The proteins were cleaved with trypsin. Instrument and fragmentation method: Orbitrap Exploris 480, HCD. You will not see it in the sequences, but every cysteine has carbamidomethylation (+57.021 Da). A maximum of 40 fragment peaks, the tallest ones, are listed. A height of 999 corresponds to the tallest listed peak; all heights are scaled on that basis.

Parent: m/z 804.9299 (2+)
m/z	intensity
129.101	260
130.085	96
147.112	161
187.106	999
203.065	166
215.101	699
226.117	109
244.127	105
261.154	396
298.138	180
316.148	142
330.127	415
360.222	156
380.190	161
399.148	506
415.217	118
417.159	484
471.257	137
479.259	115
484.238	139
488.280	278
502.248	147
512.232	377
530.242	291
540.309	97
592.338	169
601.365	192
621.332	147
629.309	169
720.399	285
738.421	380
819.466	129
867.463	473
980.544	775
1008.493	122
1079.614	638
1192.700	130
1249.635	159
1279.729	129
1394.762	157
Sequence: SVDDLVKNSMFLLK
How sure: 70%
Precursor neutral mass: 1607.845 Da
Fragment annotation: y(1) at 147.112 | y(6) at 738.421 | y(8) at 980.544 | y(9) at 1079.614 | y(9)++ at 540.309 | y(10) at 1192.700 | b(2) at 187.106 | b(4) at 417.159 | b(5) at 530.242 | b(6) at 629.309 | y(1)-H2O at 129.101 | y(1)-NH3 at 130.085 | y(6)-H2O at 720.399 | b(4)-H2O at 399.148 | b(5)-H2O at 512.232 | a(5) at 502.248 | internal-VD at 215.101 | internal-VDD at 330.127